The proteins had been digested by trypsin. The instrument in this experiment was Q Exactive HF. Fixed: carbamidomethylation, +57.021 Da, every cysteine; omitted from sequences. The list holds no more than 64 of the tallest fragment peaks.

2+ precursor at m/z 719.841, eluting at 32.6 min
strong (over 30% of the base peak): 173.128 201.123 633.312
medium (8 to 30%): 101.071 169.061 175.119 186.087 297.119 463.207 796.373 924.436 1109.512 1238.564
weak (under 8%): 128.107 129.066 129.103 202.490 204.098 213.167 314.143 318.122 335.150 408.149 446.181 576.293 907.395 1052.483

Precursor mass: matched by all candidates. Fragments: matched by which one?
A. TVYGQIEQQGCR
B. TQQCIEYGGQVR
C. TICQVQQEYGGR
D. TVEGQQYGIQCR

D: TVEGQQYGIQCR. Ion matches (b and y): 4 for A, 1 for B, 1 for C and 11 for D.

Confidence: 99%
Matched peaks: 101.071 is imm(Q); 173.128 is a2; 175.119 is y1; 186.087 is int GQ; 201.123 is b2; 314.143 is int GQQ; 318.122 is y2-NH3; 335.150 is y2; 446.181 is y3-NH3; 463.207 is y3; 576.293 is y4; 633.312 is y5; 796.373 is y6; 907.395 is y7-NH3; 924.436 is y7; 1052.483 is y8; 1109.512 is y9; 1238.564 is y10